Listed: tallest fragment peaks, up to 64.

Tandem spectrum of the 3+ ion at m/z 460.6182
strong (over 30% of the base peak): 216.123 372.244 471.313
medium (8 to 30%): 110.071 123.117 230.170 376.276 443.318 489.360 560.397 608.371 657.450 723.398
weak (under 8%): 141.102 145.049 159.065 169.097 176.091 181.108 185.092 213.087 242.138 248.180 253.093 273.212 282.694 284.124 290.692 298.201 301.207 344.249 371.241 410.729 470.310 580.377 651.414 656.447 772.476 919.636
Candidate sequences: {"(+229.16)-AAVHDPALK(+229.16)": "firm"}
Calculated monoisotopic mass: 1378.8338 Da | Precursor error: -0.8 ppm | Explained intensity: 66% | Bond coverage: 8 of 8 | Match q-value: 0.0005 | Measured neutral mass: 1378.833 Da
Annotated peaks:
110.071,immonium H
141.102,int. PA-CO
169.097,int. PA
185.092,int. DP-CO
213.087,int. DP
230.170,cleaved tag
253.093,int. HD
273.212,a1
284.124,int. DPA
301.207,b1
344.249,a2
372.244,b2
376.276,y1
410.729,b6++
443.318,a3
471.313,b3
489.360,y2
560.397,y3
580.377,a4
608.371,b4
657.450,y4
723.398,b5
772.476,y5

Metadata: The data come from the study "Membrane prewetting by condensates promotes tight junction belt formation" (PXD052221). This one is from Canis lupus familiaris. Recorded for this sample: strain: MDCK-II. Digest: trypsin. Source instrument: Orbitrap Fusion Lumos.